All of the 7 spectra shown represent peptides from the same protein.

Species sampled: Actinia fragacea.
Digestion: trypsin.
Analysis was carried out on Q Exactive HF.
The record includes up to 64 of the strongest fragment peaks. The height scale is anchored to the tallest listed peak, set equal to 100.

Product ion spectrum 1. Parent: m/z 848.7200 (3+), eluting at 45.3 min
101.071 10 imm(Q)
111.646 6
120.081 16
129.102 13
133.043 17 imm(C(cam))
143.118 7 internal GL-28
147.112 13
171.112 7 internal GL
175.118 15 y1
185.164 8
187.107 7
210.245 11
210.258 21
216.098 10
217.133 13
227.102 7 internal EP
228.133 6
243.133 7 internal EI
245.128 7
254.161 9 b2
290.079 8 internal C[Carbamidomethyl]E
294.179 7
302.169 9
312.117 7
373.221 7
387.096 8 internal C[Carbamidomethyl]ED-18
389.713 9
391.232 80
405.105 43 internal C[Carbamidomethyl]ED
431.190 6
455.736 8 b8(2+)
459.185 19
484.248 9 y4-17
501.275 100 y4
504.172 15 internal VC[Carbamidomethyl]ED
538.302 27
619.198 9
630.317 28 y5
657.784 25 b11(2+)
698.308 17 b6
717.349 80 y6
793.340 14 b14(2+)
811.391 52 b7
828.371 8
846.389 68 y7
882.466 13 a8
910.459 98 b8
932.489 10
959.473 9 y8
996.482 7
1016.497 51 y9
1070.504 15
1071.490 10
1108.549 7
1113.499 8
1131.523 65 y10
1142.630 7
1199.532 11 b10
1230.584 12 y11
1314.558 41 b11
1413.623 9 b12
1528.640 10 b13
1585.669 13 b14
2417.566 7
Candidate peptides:
  RPGEEEIVC[Carbamidomethyl]EDVDGLESEPTQR - 99%

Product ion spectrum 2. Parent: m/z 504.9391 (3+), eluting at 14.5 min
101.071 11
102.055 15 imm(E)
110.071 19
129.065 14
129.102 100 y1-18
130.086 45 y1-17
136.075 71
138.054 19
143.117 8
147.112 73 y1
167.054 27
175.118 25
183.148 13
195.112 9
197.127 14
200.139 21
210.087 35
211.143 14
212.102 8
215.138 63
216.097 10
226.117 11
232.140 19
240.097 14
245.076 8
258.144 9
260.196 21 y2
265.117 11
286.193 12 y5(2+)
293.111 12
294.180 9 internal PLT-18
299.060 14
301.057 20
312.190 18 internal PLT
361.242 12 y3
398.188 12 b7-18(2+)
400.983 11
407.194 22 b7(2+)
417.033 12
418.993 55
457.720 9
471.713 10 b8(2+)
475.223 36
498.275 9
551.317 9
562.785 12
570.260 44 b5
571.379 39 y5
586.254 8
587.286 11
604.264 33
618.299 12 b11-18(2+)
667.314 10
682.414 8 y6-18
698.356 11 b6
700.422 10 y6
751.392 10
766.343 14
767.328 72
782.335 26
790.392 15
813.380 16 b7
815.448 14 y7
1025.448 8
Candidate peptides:
  RPNSDKDEPLTLK - 99%

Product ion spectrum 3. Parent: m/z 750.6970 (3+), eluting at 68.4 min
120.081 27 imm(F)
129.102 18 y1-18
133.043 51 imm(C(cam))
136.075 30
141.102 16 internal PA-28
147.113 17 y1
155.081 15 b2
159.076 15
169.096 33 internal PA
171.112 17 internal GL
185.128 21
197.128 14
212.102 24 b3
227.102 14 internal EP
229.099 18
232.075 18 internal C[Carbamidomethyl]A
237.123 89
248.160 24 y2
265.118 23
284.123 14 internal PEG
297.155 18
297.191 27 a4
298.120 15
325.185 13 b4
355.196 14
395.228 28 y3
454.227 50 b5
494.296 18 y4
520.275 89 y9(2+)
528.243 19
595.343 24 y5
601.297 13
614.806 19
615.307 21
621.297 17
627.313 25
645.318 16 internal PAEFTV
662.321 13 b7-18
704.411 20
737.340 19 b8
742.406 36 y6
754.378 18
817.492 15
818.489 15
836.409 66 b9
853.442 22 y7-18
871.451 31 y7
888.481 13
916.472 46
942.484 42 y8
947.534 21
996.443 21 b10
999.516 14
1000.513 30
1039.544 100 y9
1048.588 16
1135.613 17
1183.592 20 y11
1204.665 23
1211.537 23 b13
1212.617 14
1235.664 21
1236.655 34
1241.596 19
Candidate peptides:
  GPGLEPEGVC[Carbamidomethyl]AGSPAEFTVFTK - 99%

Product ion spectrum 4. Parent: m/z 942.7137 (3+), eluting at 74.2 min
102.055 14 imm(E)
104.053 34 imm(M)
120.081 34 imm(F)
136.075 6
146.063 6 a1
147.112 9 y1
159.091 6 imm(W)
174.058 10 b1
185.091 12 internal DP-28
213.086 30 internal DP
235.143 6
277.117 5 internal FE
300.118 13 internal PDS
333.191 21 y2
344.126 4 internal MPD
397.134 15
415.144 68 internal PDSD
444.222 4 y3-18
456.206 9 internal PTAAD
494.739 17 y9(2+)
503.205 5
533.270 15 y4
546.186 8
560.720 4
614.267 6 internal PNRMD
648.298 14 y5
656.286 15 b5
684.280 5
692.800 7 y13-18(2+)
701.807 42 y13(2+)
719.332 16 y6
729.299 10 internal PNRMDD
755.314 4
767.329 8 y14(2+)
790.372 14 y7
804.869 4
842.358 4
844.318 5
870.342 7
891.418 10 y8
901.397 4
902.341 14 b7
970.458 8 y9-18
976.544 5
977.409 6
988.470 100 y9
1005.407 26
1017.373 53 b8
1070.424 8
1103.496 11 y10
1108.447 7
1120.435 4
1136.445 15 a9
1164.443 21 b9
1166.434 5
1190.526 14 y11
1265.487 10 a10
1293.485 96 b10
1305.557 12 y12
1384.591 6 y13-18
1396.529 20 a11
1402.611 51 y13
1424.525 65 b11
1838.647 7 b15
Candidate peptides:
  [Acetyl]-MDPNRMDDFEMPDSDPTAADAEWK - 99%

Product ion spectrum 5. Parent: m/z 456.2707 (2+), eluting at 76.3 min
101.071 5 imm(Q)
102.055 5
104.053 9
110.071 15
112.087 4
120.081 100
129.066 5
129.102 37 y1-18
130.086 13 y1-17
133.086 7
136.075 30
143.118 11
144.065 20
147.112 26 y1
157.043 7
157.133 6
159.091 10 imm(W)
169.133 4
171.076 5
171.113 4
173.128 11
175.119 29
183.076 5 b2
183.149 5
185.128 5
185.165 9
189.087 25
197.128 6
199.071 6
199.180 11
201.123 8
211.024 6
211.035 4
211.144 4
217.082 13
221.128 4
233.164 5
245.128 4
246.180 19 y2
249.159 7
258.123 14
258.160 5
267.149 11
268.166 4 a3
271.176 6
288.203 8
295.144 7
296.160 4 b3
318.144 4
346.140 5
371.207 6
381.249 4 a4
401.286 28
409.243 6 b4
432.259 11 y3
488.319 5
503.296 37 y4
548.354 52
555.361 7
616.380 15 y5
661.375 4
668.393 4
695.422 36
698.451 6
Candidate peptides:
  [Gln->pyro-Glu]-QALLAWVK - 99%

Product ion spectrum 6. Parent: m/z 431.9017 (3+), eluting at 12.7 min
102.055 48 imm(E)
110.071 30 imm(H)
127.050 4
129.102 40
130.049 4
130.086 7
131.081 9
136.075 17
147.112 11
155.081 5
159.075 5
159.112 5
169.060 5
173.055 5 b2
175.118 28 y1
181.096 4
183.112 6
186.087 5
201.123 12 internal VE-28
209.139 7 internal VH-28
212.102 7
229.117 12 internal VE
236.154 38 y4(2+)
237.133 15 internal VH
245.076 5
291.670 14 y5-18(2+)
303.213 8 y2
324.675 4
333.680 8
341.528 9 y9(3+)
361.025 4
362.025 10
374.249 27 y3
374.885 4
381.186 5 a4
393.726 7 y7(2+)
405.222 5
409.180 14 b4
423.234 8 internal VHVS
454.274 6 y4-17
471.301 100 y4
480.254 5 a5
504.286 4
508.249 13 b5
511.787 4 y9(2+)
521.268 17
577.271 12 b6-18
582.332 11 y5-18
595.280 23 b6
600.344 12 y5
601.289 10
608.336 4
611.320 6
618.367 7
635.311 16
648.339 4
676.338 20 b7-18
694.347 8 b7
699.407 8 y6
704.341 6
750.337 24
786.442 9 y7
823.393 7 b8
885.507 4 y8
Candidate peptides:
  GDVHVSVEPAKR - 99%

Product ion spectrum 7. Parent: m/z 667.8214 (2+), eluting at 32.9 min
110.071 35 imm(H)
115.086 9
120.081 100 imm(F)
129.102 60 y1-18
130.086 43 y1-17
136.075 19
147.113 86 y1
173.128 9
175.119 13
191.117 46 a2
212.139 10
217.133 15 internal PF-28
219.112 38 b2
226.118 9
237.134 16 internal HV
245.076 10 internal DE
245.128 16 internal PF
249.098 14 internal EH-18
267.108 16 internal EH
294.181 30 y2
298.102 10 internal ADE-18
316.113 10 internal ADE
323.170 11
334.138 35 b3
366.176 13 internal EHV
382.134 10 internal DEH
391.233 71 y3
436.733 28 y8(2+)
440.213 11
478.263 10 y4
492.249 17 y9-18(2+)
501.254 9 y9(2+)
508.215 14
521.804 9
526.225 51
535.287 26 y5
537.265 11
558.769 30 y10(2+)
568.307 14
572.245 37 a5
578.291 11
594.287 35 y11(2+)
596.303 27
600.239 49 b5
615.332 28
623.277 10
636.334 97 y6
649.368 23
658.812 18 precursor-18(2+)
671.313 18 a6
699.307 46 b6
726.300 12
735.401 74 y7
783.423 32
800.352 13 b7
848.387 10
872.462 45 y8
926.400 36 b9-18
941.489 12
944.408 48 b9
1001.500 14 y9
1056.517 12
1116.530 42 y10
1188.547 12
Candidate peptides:
  FADEHVTGSPFK - 99%

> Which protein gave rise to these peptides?
Filamin-A-like (LOC116305872, A0A6P8IWE9, Actinia tenebrosa).